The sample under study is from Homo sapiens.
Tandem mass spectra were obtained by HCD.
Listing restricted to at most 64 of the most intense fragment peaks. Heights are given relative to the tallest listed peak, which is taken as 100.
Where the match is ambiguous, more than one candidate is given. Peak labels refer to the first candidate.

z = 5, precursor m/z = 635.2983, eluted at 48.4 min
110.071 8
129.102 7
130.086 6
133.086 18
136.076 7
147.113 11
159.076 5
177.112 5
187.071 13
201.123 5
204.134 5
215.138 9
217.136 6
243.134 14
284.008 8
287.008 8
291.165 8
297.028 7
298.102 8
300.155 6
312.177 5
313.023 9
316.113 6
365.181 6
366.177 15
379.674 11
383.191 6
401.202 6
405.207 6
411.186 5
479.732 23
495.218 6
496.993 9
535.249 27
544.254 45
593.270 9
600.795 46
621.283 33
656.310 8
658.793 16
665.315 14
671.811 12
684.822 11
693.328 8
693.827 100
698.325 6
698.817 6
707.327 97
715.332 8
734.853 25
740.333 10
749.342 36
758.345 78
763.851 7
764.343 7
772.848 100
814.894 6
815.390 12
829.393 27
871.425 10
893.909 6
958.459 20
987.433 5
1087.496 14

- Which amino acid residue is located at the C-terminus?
  Lysine (K)

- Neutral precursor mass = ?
  First m/z − 1.00728, then × 5: 3171.455 Da.

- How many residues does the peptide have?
  28 residues long.

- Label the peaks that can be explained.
  y1 +K (147.113), y2 +G (204.134), y3 +S (291.165), y4 +N (405.207), y6 +SE (621.283), y7 +H (758.345), y7^2 (379.674), y8 +L (871.425), y9 +S (958.459), y9^2 (479.732), y10 +E (1087.496), y10^2 (544.254), y11^2 +I (600.795), y12^2 +E (665.315), y13^2 +G (693.827), y15^2 +IE (814.894), b11^2 (671.811), b12^2 +A (707.327), b13^2 +M (772.848), b14^2 +I (829.393), b15^2 +E (893.909), y1-18 (129.102), y1-17 (130.086), y7-18 (740.333), y10-18^2 (535.249), y12-18^2 (656.310), y13-18^2 (684.822), y14-18^2 (749.342), b12-18^2 (698.325), b12-17^2 (698.817), b13-18^2 (763.851), b13-17^2 (764.343), EG-28 internal (159.076), EG internal (187.071), SL internal (201.123), LE-28 internal (215.138), LE internal (243.134), EGE-18 internal (298.102), IEG internal (300.155), EGE internal (316.113), DLH internal (366.177), DLHE internal (495.218), immonium H (110.071)

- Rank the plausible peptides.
  (+42.01)-GFKDLHEC(+57.02)LEAAMIEGEIESLHSENSGK
ID confidence: confident

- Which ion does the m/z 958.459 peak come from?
  Ion: y9. m/z: 958.459. Corresponds to the last 9 residues (SLHSENSGK), charge 1+.

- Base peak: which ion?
  At m/z 693.827 the ion is y13^2, which denotes the last 13 residues (GEIESLHSENSGK), charge 2+.